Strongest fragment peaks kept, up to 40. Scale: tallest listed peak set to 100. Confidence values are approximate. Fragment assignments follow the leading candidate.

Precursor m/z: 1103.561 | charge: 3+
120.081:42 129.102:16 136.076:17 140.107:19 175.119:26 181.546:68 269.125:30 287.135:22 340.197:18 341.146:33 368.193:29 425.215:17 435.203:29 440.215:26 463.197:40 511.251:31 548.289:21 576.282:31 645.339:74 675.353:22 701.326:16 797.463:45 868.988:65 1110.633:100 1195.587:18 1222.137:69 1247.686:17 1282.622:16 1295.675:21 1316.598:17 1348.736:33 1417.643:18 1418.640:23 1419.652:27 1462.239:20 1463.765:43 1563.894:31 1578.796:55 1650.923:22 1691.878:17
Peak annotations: 175.119 y1 +R | 548.289 y4 +ELM | 645.339 y5 +P | 1110.633 y10 | 1247.686 y11 +H | 1348.736 y12 +T | 1463.765 y13 +D | 1578.796 y14 +N(deam) | 1691.878 y15 +L | 1222.137 y22 2+ | 1295.675 y23 2+ +F | 1462.239 y26 2+ +FDA | 287.135 b4 | 269.125 b4-H2O | 368.193 b5-H2O | 701.326 b8-H2O | 341.146 int. PDQ | 440.215 int. PDQV | 511.251 int. PDQVA | 120.081 immonium F
What it could be:
  GAGTVFDAFPDQVAIQLN(deam)DTHPALAIPELMR 90%
Formula: C148H230N38O46S; Intensity explained: 56%; Protein: Glycogen phosphorylase, liver form (PYGL, P06737); Protein positions: 322-352; Organism: Homo sapiens; Measured neutral mass: 3307.661 Da

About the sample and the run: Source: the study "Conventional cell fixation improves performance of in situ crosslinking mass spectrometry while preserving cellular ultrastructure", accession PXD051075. The study covers Escherichia coli and Homo sapiens. The sample: strain: A549; material: cells; treatment: no fixation; dose: 1 mM labeling reagent; time: 30 min labeling; medium: Ham's F-12K with 10% FBS. Proteins were cut into peptides with trypsin. Mass spectrometer: Orbitrap Eclipse. Fragmentation method: HCD.